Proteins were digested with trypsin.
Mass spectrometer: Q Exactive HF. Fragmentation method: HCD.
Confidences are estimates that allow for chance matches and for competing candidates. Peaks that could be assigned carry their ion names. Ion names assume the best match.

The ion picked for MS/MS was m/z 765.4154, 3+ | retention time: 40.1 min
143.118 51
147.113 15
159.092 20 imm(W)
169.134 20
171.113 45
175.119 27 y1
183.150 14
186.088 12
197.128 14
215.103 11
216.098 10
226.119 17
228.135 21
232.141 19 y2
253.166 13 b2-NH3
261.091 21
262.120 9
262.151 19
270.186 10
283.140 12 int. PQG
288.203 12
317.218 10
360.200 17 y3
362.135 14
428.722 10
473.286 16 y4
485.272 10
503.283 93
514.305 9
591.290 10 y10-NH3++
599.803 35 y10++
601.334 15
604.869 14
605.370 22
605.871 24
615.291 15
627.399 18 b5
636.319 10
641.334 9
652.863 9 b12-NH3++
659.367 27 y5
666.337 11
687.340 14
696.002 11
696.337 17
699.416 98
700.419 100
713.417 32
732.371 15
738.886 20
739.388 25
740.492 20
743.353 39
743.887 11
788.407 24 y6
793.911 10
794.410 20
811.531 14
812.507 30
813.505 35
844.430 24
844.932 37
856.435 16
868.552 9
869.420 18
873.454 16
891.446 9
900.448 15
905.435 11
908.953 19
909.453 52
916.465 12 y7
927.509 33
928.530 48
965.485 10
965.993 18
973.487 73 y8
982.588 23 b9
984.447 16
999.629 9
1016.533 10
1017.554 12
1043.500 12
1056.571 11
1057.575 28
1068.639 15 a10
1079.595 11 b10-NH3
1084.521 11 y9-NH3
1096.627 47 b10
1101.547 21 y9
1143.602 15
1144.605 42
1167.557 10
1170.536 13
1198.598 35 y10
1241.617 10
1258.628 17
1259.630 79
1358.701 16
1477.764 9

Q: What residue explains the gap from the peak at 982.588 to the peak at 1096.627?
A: Delta = 114.039; match: asparagine (N) (residue mass 114.043).

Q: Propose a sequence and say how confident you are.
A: LRPFLIAGNNPQGQEWLQGR (confident)